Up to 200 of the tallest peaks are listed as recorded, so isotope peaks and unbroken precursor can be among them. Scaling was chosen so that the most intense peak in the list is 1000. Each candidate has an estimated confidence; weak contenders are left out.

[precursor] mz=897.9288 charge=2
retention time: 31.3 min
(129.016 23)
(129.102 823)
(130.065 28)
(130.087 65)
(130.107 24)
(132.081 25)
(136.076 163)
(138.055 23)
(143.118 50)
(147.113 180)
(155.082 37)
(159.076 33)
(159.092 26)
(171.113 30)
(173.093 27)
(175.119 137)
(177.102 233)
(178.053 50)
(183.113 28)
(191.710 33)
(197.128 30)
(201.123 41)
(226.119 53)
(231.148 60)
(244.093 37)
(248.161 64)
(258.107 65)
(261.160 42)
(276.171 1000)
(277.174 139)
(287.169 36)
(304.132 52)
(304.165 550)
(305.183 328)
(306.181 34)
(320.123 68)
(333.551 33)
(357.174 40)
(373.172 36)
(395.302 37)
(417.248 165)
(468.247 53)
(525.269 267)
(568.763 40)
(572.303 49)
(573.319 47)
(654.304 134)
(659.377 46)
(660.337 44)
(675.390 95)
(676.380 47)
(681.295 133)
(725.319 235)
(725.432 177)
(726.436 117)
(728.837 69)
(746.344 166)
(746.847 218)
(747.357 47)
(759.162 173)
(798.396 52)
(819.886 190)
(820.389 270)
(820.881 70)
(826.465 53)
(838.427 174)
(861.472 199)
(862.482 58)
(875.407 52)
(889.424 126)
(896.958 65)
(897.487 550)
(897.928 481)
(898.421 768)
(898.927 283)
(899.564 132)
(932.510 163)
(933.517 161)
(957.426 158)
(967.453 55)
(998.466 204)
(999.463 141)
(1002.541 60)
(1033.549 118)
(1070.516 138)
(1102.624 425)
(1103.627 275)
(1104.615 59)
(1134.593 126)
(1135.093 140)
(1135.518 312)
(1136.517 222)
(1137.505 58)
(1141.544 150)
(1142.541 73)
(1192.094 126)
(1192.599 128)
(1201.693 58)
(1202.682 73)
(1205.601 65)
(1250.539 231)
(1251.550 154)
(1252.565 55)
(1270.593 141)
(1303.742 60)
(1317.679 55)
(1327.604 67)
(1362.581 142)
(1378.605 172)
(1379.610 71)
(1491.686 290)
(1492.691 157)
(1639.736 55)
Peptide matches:
1) [Carbamidomethyl]-VFLQDHC[Carbamidomethyl]LAEGYGTK (likely, 80%)
Measured neutral mass: 1793.843 Da
Fragment ions:
a1: 129.102
y1-NH3: 130.087
a1 isotope: 130.107
Y immonium: 136.076
y1: 147.113
GT internal: 159.076
QD internal: 244.093
y2: 248.161
AEG internal: 258.107
FL internal: 261.160
a2: 276.171
a2 isotope: 277.174
y3-H2O: 287.169
b2: 304.165
y3: 305.183
LQD internal: 357.174
b3: 417.248
y4: 468.247
y5: 525.269
y6: 654.304
b5: 660.337
y12-NH3²⁺: 681.295
y13²⁺: 746.344
y13²⁺ isotope: 746.847
y14²⁺: 819.886
y14²⁺ isotope: 820.389
y8: 838.427
precursor-NH3²⁺: 889.424
precursor²⁺: 897.928
b7: 957.426
y9: 998.466
y9 isotope: 999.463
b8: 1070.516
y10: 1135.518
y10 isotope: 1136.517
b9: 1141.544
b9 isotope: 1142.541
y11: 1250.539
y11 isotope: 1251.550
b10: 1270.593
b11: 1327.604
y12: 1378.605
y12 isotope: 1379.610
y13: 1491.686
y13 isotope: 1492.691

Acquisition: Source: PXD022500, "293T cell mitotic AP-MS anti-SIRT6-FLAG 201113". The origin of the sample is Homo sapiens. Sample details: strain: HEK293T; material: cells; treatment: paclitaxel (mitotic arrest); time: mitosis; medium: DMEM with 10% fetal bovine serum; extract: anti-FLAG immunoprecipitation, in-gel digest. Proteins were subjected to digestion with trypsin. Fragmentation by HCD; spectra measured on Q Exactive HF.